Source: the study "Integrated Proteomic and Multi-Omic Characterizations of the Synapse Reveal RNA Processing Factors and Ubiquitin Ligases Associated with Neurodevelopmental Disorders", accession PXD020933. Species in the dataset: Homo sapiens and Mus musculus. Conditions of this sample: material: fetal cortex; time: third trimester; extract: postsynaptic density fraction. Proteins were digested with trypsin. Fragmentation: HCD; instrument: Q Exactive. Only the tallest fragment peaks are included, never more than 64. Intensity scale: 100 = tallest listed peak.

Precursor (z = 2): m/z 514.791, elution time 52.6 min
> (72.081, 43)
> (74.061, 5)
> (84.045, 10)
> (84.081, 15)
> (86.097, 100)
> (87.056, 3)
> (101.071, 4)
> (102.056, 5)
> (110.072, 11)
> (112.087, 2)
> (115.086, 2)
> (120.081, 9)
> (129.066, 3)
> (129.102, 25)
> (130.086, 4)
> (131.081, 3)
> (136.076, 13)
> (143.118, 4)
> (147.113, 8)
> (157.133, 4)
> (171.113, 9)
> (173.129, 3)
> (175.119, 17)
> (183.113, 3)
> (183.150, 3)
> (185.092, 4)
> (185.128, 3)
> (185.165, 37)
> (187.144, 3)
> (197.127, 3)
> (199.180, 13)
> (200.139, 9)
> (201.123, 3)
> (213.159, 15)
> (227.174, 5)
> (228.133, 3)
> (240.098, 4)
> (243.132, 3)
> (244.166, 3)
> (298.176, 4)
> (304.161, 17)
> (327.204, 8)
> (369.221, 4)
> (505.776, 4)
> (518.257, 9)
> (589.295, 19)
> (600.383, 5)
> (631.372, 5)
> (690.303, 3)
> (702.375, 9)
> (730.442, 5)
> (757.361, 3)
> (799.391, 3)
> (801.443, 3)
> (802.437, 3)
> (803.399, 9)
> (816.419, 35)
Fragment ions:
72.081,V immonium
84.045,E-H2O immonium
86.097,L/I immonium
87.056,N immonium
102.056,E immonium
112.087,R-NH3 immonium
143.118,int(AV-CO)
157.133,int(IA-CO)
171.113,int(AV)
175.119,y1
185.128,int(IA)
185.165,a2
200.139,int(NI-CO)
213.159,b2
228.133,int(NI)
304.161,y2
327.204,b3
518.257,y4
589.295,y5
702.375,y6
799.391,y7-NH3
816.419,y7
Likeliest peptide: LVNIAVDER (confidence 99%)
Mods: none; Calculated monoisotopic mass: 1027.5662 Da; Intensity explained: 65%